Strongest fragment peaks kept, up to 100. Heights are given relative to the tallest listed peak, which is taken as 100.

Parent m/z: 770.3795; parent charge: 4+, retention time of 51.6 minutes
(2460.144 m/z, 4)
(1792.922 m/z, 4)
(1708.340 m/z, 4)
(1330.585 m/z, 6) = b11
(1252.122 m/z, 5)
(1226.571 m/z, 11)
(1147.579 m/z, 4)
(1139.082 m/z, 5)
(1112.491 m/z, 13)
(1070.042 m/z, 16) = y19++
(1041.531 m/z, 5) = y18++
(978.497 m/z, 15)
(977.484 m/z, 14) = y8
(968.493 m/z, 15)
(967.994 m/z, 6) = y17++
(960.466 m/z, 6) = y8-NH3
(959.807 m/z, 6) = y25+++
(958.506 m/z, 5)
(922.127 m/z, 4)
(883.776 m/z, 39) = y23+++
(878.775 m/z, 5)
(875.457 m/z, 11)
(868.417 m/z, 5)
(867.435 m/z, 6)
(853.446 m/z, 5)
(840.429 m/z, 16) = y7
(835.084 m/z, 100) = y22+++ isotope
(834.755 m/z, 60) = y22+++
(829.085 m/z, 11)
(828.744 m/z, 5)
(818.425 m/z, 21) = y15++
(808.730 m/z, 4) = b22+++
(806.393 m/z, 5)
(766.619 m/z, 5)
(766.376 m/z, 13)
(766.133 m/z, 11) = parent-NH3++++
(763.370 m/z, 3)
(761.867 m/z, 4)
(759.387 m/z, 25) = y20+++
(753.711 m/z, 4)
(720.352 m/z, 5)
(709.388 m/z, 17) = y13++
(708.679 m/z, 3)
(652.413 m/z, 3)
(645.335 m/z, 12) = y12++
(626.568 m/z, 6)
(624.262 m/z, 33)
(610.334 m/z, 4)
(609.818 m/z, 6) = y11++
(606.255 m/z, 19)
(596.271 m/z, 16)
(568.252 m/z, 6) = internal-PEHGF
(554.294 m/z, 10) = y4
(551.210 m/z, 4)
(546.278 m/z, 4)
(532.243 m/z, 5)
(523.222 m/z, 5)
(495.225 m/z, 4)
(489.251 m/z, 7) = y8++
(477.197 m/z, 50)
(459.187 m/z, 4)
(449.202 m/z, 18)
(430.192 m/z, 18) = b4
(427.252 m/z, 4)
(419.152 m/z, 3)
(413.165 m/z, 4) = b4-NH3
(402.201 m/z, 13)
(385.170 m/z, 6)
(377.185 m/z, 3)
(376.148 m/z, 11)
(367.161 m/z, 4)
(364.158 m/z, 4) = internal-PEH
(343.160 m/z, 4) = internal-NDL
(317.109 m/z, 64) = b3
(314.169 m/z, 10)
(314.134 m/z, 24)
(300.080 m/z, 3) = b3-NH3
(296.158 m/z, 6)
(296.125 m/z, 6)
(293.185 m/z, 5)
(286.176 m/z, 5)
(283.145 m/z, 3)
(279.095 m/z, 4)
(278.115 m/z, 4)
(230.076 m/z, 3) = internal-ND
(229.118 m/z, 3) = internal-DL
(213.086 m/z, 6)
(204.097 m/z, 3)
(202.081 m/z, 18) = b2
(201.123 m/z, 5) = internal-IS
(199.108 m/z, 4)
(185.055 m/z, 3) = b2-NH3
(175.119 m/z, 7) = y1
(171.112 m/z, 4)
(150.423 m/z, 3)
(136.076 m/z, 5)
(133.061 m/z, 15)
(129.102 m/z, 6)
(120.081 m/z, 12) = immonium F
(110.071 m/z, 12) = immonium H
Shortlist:
1) SNDLFPEHGFWISMKAGAIHANTHLER (confidence 99%)
Modified residues: none
Calculated monoisotopic mass: 3077.4930 Da
Precursor mass error: -1.3 ppm
Explained intensity: 52%
Protein: Ret finger protein-like 4B (RFPL4B, Q6ZWI9)
Protein positions: 171-197

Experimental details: The sample derives from Homo sapiens. Digestion of the proteins employed trypsin. Ions fragmented via HCD.